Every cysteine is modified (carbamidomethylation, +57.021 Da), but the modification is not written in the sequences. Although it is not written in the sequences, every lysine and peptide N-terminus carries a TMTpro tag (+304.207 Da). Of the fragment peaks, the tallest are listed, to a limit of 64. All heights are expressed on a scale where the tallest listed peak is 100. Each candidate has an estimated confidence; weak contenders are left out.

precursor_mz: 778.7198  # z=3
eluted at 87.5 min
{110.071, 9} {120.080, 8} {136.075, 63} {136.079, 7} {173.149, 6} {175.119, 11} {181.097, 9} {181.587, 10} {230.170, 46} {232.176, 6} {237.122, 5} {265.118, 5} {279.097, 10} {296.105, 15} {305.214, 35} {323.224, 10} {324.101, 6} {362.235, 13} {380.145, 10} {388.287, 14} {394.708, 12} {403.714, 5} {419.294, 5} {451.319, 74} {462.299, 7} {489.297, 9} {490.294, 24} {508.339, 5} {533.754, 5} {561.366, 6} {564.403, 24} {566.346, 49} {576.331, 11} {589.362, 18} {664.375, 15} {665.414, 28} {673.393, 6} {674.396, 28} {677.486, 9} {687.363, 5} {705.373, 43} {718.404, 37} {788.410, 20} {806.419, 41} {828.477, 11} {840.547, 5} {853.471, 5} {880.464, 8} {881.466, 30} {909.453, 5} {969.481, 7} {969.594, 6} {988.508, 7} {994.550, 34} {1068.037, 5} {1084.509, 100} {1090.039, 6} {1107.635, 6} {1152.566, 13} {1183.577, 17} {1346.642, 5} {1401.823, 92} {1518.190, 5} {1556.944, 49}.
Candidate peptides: {"PSSETYDVYCYVDK": 0.99}
Molecular formula: C92[13C]14H158N18[15N]4O34S
Monoisotopic mass: 2333.1383 Da
Precursor mass error: -0.3 ppm
Bonds covered: 12 of 13
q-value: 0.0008
Taxon: Mus musculus
Observed mass: 2333.138 Da
Order taken from the database: P1-S2
Matched peaks: 136.075 = imm(Y), 237.122 = TY-CO internal, 265.118 = TY internal, 279.097 = YD internal, 296.105 = YC-CO internal, 305.214 = cleaved tag, 324.101 = YC internal, 380.145 = TYD internal, 451.319 = y1, 489.297 = b2, 566.346 = y2, 576.331 = b3, 665.414 = y3, 687.363 = b4-H2O, 705.373 = b4, 788.410 = b5-H2O, 806.419 = b5, 828.477 = y4, 969.481 = b6, 988.508 = y5, 1084.509 = b7, 1183.577 = b8, 1346.642 = b9

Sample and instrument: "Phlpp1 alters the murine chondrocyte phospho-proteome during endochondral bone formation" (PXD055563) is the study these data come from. Sample origin: Mus musculus. Recorded for this sample: material: chondrocytes; extract: total protein (unenriched); fraction: 09. Enzyme used for proteolysis: trypsin. The spectra were recorded on Orbitrap Fusion Lumos.